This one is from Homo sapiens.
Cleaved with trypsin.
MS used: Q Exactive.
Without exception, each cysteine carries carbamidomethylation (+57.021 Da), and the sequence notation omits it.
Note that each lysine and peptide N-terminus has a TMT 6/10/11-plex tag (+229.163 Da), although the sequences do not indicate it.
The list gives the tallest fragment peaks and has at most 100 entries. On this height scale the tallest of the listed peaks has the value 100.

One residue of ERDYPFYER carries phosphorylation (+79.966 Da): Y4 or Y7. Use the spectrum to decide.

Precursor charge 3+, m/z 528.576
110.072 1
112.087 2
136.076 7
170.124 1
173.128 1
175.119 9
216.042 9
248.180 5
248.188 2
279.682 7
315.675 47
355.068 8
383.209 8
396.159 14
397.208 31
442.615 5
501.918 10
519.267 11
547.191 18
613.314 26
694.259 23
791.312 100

The modified residue is Y7: ERDYPFY[Phospho]ER. For b4++ at 397.208, y4+ at 694.259 and y5+ at 791.312, Y7 gives a match and placement on Y4 gives none.

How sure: firm
Fragment annotation: 791.312 -> y5+; 315.675 -> b3++; 397.208 -> b4++; 613.314 -> b3-NH3+; 694.259 -> y4+; 547.191 -> y3+; 396.159 -> y5++; 519.267 -> b6++; 216.042 -> Imm-Y(ph); 175.119 -> y1+; 136.076 -> Imm-Y; 112.087 -> Imm-R-NH3